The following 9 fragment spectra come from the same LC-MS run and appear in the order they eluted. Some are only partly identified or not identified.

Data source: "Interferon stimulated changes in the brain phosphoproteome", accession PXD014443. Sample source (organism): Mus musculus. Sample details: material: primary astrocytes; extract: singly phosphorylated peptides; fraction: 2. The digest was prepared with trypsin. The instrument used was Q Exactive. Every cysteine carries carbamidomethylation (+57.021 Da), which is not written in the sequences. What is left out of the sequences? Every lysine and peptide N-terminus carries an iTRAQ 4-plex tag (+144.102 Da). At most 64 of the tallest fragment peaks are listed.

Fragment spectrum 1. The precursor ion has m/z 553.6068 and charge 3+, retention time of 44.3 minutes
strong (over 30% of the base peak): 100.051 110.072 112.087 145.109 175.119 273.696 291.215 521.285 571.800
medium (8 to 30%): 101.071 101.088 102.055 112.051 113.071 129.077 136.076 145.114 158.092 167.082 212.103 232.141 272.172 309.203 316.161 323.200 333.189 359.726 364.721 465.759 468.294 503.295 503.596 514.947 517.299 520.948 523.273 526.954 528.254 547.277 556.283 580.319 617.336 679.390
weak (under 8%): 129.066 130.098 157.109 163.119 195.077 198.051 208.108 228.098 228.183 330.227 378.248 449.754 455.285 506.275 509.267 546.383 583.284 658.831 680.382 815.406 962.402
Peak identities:
- 175.12: y1
- 232.14: y2
- 333.19: y3
- 503.30: y5
- 617.34: y6
- 323.20: b3++
- 157.11: y1-H2O
- 158.09: y1-NH3
- 316.16: y3-NH3
- 815.41: y8-H2O
- 364.72: b4-H3PO4++
- 520.95: precursor-H3PO4+++
- 102.06: imm(E)
- 112.09: imm(R-NH3)
- 145.11: cleaved tag
Match: KNNT(ph)SENGLTGR
Assignment confidence: 55%
Also possible: KNNTS(ph)ENGLTGR (45%)

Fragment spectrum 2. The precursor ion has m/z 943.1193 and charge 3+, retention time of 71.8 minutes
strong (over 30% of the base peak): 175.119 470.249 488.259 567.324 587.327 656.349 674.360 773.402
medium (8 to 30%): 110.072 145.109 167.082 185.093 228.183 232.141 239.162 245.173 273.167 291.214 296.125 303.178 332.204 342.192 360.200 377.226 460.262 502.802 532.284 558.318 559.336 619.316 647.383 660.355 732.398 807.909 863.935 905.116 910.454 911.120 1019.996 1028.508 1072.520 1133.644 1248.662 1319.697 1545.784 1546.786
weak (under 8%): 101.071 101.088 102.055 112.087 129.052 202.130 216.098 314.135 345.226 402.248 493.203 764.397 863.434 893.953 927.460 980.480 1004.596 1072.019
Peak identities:
- 175.12: y1
- 532.28: y5
- 619.32: y6
- 732.40: y7
- 1004.60: y8
- 502.80: y8++
- 1133.64: y9
- 567.32: y9++
- 1248.66: y10
- 1319.70: y11
- 660.36: y11++
- 773.40: y13++
- 202.13: b1
- 273.17: b2
- 360.20: b3
- 488.26: b4
- 587.33: b5
- 674.36: b6
- 558.32: y9-H2O++
- 764.40: y13-H2O++
- 807.91: y14-H3PO4++
- 1028.51: y18-H3PO4++
- 1072.02: y19-H3PO4++
- 342.19: b3-H2O
- 470.25: b4-H2O
- 656.35: b6-H2O
- 245.17: a2
- 332.20: a3
- 460.26: a4
- 559.34: a5
- 910.45: precursor-H3PO4+++
- 167.08: internal SP-H2O
- 185.09: internal SP
- 216.10: internal SQ
- 296.13: internal PSE-H2O
- 314.14: internal PSE
- 402.25: internal EK
- 101.07: imm(Q)
- 102.06: imm(E)
- 112.09: imm(R-NH3)
- 145.11: cleaved tag
Match: GASQVSPSEQS(ph)PEADEKLSGQATR
Assignment confidence: 85%
Also possible: GASQVSPS(ph)EQSPEADEKLSGQATR (10%)
Residues the ladder does not order: P7-S11, P12-E13, G20-T23

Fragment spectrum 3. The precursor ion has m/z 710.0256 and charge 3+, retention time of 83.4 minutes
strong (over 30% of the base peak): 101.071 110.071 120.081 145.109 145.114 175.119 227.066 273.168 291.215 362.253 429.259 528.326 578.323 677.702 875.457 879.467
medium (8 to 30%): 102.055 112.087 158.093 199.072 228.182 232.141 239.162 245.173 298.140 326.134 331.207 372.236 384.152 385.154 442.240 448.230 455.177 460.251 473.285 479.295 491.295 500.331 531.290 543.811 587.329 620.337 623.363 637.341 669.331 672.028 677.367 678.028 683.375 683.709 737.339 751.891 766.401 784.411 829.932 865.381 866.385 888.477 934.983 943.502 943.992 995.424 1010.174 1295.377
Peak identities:
- 291.22: y1
- 362.25: y2
- 491.30: y3
- 620.34: y4
- 875.46: y7
- 273.17: b1
- 372.24: b2
- 429.26: b3
- 528.33: b4
- 543.81: b9++
- 473.29: y3-H2O
- 751.89: y13-H3PO4++
- 829.93: y15-H3PO4++
- 879.47: y16-H3PO4++
- 578.32: b10-H3PO4++
- 245.17: a1
- 500.33: a4
- 677.37: precursor-H3PO4+++
- 101.07: imm(Q)
- 102.06: imm(E)
- 112.09: imm(R-NH3)
- 120.08: imm(F)
- 145.11: cleaved tag
- 677.70: precursor-H3PO4+++ 13C
Match: QVGVFSPARS(ph)PGTEEAK
Assignment confidence: 60%
Also possible: QVGVFS(ph)PARSPGTEEAK (35%)

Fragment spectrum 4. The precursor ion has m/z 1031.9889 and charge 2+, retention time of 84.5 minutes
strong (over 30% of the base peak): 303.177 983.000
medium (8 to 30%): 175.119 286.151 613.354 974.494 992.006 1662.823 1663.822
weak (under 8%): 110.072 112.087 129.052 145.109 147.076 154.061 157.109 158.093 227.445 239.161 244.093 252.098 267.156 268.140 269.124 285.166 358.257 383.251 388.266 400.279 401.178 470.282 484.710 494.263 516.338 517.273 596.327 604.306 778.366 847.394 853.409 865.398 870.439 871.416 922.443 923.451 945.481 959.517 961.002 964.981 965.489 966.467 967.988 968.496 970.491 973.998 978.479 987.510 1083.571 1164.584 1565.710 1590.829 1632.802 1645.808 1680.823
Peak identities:
- 175.12: y1
- 303.18: y2
- 517.27: y4
- 604.31: y5
- 778.37: y7
- 865.40: y8
- 978.48: y9
- 1164.58: y11
- 400.28: b2
- 157.11: y1-H2O
- 158.09: y1-NH3
- 285.17: y2-H2O
- 286.15: y2-NH3
- 401.18: y3-NH3
- 847.39: y8-H2O
- 1565.71: y16-H3PO4
- 383.25: b2-NH3
- 470.28: b3-NH3
- 613.35: b5-H3PO4
- 987.51: b9-H3PO4
- 494.26: b9-H3PO4++
- 1662.82: b16-H3PO4
- 983.00: precursor-H3PO4++
- 244.09: internal DQ
- 112.09: imm(R-NH3)
- 145.11: cleaved tag
- 1663.82: b16-H3PO4 13C
Match: VRSGS(ph)GMSVISSSSVDQR
Assignment confidence: 75%
Also possible: VRS(ph)GSGMSVISSSSVDQR (20%)

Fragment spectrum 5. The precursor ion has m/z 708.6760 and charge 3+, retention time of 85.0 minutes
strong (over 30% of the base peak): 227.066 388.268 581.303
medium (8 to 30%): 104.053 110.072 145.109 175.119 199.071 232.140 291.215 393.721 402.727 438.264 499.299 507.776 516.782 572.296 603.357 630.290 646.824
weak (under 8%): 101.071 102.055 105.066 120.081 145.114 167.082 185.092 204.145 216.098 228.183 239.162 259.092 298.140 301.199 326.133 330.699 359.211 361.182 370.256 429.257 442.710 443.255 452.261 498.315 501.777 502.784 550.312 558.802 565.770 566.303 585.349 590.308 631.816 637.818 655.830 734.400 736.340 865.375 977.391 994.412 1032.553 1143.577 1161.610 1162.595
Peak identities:
- 291.22: y1
- 388.27: y2
- 603.36: y4
- 734.40: y5
- 232.14: b1
- 565.77: b8++
- 630.29: b9++
- 370.26: y2-H2O
- 498.32: y3-H2O
- 499.30: y3-NH3
- 585.35: y4-H2O
- 330.70: b4-H3PO4++
- 359.21: b5-H3PO4++
- 402.73: b6-H3PO4++
- 442.71: b6-H2O++
- 452.26: b7-H3PO4++
- 1032.55: b8-H3PO4
- 516.78: b8-H3PO4++
- 581.30: b9-H3PO4++
- 646.82: b10-H3PO4++
- 204.15: a1
- 216.10: internal SQ
- 259.09: internal EE
- 101.07: imm(Q)
- 102.06: imm(E)
- 104.05: imm(M)
- 145.11: cleaved tag
Match: SS(ph)SKGSVEEMMSQPK
Assignment confidence: 55%
Also possible: SSS(ph)KGSVEEMMSQPK (40%); S(ph)SSKGSVEEMMSQPK (5%)

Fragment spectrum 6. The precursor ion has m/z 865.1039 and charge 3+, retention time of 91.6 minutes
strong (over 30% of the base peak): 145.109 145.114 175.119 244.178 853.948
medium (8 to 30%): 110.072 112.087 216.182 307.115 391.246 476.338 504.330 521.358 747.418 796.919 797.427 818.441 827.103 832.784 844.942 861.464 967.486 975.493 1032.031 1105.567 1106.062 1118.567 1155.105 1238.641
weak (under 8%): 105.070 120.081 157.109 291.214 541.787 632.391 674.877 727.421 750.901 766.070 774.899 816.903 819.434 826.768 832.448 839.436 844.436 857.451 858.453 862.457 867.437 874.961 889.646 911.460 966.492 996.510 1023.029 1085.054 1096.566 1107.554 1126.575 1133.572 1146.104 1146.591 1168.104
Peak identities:
- 175.12: y1
- 244.18: b1
- 391.25: b2
- 504.33: b3
- 632.39: b4
- 747.42: b5
- 861.46: b6
- 750.90: b12++
- 157.11: y1-H2O
- 541.79: y10-H3PO4++
- 874.96: y16-H3PO4++
- 996.51: y18-H3PO4++
- 1126.58: y20-H3PO4++
- 844.44: b6-NH3
- 216.18: a1
- 476.34: a3
- 832.45: precursor-H3PO4+++
- 112.09: imm(R-NH3)
- 120.08: imm(F)
- 145.11: cleaved tag
- 832.78: precursor-H3PO4+++ 13C
Match: VFLQDNPTRPTSPEAGNT(ph)LRR
Assignment confidence: 85%
Also possible: VFLQDNPTRPTS(ph)PEAGNTLRR (10%)
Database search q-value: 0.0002 | Residues the ladder does not order: P7-S12, P13-R20

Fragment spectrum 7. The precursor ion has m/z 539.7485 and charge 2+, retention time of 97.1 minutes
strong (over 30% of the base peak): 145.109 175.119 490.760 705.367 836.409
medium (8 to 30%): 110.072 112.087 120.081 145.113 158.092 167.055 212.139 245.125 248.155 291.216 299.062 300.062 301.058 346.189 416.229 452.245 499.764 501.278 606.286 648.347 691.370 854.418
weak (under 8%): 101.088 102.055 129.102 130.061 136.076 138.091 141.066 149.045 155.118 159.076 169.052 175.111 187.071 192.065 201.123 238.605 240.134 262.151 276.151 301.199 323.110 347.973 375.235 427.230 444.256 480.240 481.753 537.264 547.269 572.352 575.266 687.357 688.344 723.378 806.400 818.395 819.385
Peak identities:
- 175.12: y1
- 262.15: y2
- 375.24: y3
- 276.15: b1
- 480.24: b3
- 537.26: b4
- 158.09: y1-NH3
- 245.13: y2-NH3
- 444.26: y4-H3PO4
- 501.28: y5-H3PO4
- 648.35: y6-H3PO4
- 705.37: y7-H3PO4
- 606.29: b5-H3PO4
- 806.40: b7-H3PO4
- 248.16: a1
- 452.25: a3
- 490.76: precursor-H3PO4++
- 201.12: internal IS
- 112.09: imm(R-NH3)
- 120.08: imm(F)
- 145.11: cleaved tag
Match: MGFGS(ph)ISR
Assignment confidence: 99%
Also possible: none
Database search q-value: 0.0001 | Residues the ladder does not order: G2-F3

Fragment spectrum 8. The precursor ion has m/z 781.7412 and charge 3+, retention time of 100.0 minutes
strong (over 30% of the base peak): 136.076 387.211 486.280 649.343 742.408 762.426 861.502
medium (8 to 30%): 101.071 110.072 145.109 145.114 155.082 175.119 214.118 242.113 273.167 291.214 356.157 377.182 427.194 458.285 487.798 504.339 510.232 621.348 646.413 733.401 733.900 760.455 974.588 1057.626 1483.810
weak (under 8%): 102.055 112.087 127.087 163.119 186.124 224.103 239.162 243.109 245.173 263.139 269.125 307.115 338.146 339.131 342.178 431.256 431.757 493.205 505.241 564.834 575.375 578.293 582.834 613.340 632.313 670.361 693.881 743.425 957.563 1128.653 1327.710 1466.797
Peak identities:
- 175.12: y1
- 504.34: y3
- 575.38: y4
- 646.41: y5
- 760.46: y6
- 861.50: y7
- 431.26: y7++
- 974.59: y8
- 487.80: y8++
- 273.17: b1
- 387.21: b2
- 486.28: b3
- 649.34: b4
- 762.43: b5
- 743.43: y6-NH3
- 957.56: y8-NH3
- 1057.63: y9-H3PO4
- 1128.65: y10-H3PO4
- 564.83: y10-H3PO4++
- 693.88: y13-H3PO4++
- 1483.81: y14-H3PO4
- 742.41: y14-H3PO4++
- 632.31: b4-NH3
- 245.17: a1
- 458.29: a3
- 621.35: a4
- 127.09: internal PG-CO
- 155.08: internal PG
- 186.12: internal NV-CO
- 214.12: internal NV
- 224.10: internal PGS-H2O
- 242.11: internal PGS
- 263.14: internal VY
- 356.16: internal PGSN
- 377.18: internal NVY
- 427.19: internal PGSNA
- 101.07: imm(Q)
- 112.09: imm(R-NH3)
- 136.08: imm(Y)
- 145.11: cleaved tag
Match: QNVYIPGSNAT(ph)LTNAAGKR
Assignment confidence: 98%
Also possible: none
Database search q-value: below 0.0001 | Residues the ladder does not order: P6-T11, G17-K18

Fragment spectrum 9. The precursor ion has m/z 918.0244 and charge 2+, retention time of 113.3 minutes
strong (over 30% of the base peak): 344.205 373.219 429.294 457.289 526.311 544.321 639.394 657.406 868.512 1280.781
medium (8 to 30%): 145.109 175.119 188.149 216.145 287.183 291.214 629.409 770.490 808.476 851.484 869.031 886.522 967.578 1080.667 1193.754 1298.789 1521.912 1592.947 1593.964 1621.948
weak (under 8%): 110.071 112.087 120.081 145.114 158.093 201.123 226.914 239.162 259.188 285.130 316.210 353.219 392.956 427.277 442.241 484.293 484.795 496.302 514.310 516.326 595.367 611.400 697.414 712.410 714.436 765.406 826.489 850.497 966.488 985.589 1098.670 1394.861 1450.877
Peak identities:
- 175.12: y1
- 373.22: y3
- 966.49: y7
- 216.15: b1
- 287.18: b2
- 344.21: b3
- 457.29: b4
- 544.32: b5
- 657.41: b6
- 770.49: b7
- 158.09: y1-NH3
- 442.24: y4-H3PO4
- 714.44: y5-H3PO4
- 868.51: y7-H3PO4
- 967.58: y8-H3PO4
- 484.29: y8-H3PO4++
- 1080.67: y9-H3PO4
- 1193.75: y10-H3PO4
- 1280.78: y11-H3PO4
- 1450.88: y13-H3PO4
- 1521.91: y14-H3PO4
- 526.31: b5-H2O
- 639.39: b6-H2O
- 188.15: a1
- 259.19: a2
- 316.21: a3
- 429.29: a4
- 516.33: a5
- 629.41: a6
- 869.03: precursor-H3PO4++
- 201.12: internal IS
- 427.28: internal PGK
- 112.09: imm(R-NH3)
- 145.11: cleaved tag
- 484.80: y8-H3PO4++ 13C
Match: AAGISLIVPGKS(ph)PTR
Assignment confidence: 99%
Also possible: none
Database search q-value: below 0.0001 | Residues the ladder does not order: P9-S12, P13-T14